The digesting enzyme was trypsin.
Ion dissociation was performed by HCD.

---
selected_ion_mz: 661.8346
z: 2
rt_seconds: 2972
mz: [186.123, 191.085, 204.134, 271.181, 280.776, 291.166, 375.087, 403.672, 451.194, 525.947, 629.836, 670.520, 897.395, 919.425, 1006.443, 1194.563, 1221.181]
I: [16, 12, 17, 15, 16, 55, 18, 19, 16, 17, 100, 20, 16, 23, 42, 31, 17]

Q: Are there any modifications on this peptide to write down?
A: Yes, this peptide has oxidation on M7.

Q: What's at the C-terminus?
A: Lysine (K).

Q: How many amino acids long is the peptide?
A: 12 residues in total.

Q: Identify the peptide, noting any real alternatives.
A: KGEDTQM(+15.99)IISGK
Chance of being right: 99%
Also possible: none

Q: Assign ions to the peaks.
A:
  186.123 b2
  204.134 y2
  291.166 y3
  403.672 b7++
  629.836 prec-CH4SO++
  919.425 b8
  1194.563 y11